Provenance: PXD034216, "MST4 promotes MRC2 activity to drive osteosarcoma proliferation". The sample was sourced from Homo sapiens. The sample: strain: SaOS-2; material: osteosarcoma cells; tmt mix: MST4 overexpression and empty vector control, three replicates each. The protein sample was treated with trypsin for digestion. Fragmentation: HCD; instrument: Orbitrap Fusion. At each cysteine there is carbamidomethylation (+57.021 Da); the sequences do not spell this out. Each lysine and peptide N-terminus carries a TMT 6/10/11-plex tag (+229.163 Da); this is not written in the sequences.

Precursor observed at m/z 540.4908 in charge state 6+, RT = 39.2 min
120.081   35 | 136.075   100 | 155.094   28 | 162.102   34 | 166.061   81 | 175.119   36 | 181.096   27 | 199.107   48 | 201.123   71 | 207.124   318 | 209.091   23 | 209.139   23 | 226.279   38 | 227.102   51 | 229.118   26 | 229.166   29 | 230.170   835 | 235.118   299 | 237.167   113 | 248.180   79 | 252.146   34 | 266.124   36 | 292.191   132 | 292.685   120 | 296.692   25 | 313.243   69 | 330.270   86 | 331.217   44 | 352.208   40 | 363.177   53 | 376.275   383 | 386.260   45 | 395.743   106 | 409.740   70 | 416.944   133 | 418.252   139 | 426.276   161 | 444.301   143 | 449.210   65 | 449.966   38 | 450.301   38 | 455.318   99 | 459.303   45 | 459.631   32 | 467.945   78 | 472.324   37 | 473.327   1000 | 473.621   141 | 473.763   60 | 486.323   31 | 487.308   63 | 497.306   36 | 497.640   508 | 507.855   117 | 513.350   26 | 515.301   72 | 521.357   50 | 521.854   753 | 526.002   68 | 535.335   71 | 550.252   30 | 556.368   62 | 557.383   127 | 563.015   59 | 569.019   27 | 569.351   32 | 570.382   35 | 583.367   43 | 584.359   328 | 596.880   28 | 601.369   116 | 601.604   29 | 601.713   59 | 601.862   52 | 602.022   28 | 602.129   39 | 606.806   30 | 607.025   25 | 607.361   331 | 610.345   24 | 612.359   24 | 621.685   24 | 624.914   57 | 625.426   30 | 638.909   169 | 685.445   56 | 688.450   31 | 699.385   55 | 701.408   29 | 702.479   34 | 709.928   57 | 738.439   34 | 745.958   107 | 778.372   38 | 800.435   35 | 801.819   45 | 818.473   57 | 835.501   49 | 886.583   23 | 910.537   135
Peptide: TLLQKPHVDITDPEKPHQPK
How sure: secure
Modifications: only the fixed ones | Formula: C136[13C]16H249N33[15N]4O39 | Monoisotopic mass: 3236.9057 Da | Precursor error: -1.4 ppm | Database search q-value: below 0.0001 | From protein: Isoform 2 of NADH dehydrogenase [ubiquinone] flavoprotein 3, mitochondrial (NDUFV3, P56181-2) | Species: Homo sapiens | Order not fixed by the main ion series: P13-E14, H17-Q18
Identified fragments: 376.275 y1, 473.327 y2, 237.167 y2++, 738.439 y4, 835.501 y5, 418.252 y5++, 596.880 y6++, 709.928 y8++, 473.621 y8+++, 621.685 y12+++, 331.217 b1, 444.301 b2, 557.383 b3, 685.445 b4, 521.854 b5++, 570.382 b6++, 638.909 b7++, 426.276 b7+++, 688.450 b8++, 459.303 b8+++, 745.958 b9++, 497.640 b9+++, 535.335 b10+++, 569.019 b11+++, 910.537 b12++, 607.361 b12+++, 455.318 y2-H2O, 584.359 y3-NH3, 292.685 y3-NH3++, 818.473 y5-NH3, 409.740 y5-NH3++, 701.408 y8-NH3++, 199.107 int(PE-CO), 201.123 int(DI-CO), 207.124 int(PH-CO), 209.091 int(PE-H2O), 227.102 int(PE), 229.118 int(DI), 235.118 int(PH), 266.124 int(HQ), 363.177 int(PHQ), 449.210 int(PHVD), 486.323 int(QK), 487.308 int(EK), 699.385 int(DPEK), 230.170 intact tag, 569.351 b11+++ isotope